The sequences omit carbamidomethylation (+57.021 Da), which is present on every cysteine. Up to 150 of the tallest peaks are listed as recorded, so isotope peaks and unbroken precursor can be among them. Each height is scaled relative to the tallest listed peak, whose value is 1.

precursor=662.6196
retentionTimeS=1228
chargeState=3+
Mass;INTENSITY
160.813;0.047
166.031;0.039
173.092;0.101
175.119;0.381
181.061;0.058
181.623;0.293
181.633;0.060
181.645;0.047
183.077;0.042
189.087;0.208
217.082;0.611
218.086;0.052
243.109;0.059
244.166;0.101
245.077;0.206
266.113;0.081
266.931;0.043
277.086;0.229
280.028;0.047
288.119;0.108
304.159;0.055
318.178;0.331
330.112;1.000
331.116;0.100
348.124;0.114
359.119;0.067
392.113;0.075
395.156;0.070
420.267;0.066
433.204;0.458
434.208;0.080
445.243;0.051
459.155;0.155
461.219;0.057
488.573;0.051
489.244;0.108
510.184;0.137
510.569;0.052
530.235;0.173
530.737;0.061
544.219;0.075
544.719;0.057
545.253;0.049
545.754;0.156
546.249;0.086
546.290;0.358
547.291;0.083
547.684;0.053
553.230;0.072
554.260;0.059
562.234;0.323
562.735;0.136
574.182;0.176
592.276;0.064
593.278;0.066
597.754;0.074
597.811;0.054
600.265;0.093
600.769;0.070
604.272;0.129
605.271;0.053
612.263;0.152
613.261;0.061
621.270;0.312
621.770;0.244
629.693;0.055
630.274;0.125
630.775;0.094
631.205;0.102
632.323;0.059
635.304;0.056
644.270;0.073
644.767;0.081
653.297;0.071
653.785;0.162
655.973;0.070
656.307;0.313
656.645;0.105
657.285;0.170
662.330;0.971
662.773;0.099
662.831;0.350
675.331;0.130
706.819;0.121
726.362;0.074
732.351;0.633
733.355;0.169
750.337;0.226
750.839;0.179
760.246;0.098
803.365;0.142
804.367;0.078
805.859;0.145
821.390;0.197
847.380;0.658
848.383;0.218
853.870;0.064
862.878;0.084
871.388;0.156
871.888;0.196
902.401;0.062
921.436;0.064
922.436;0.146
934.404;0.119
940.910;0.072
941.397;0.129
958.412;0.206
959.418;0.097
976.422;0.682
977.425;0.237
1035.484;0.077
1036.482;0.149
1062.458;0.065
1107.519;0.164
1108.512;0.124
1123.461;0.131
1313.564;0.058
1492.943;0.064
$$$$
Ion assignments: {"175.119": "y1", "217.082": "a2", "218.086": "a2 13C", "245.077": "b2", "359.119": "b3", "489.244": "y4", "600.265": "y10++", "600.769": "y10++ 13C", "604.272": "y5", "605.271": "y5 13C", "657.285": "y11++", "706.819": "y12++", "750.337": "y13++", "750.839": "y13++ 13C", "803.365": "y7", "804.367": "y7 13C", "805.859": "y14-NH3++", "862.878": "y15-NH3++", "871.388": "y15++", "871.888": "y15++ 13C", "934.404": "y8", "1062.458": "y9", "1313.564": "y11"}
Proposed peptide: DENQSVNHQMAQDDAQR 0.99
PTMs: none; Molecular formula: C76H120N28O33S; Matched intensity: 19%; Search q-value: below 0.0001; Source protein: Annexin (Anxa7, A0A8C2M2V3); Species: Cricetulus griseus; Observed mass: 1984.837 Da
Likely interfering peptide: EAM[+15.9949]EDGEIDGNK [z=2] - y3 318.178, b3 348.124, y4 433.204, y5 546.290, y6 675.331, y7 732.351, y8 847.380, y9 976.422, y10 1123.461

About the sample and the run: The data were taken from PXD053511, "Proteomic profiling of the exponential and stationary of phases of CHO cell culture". The analysed material came from Cricetulus griseus. Recorded for this sample: strain: CHO-K1GS (non-antibody producing); material: cell pellet; medium: CD FortiCHO with 4 mM L-glutamine; treatment: cycloheximide before harvest; dose: 100 µg/ml for 5 min; time: 96 h (exponential phase). The peptides result from digestion with trypsin. The fragmentation method was HCD, and the measurements were made on Orbitrap Eclipse.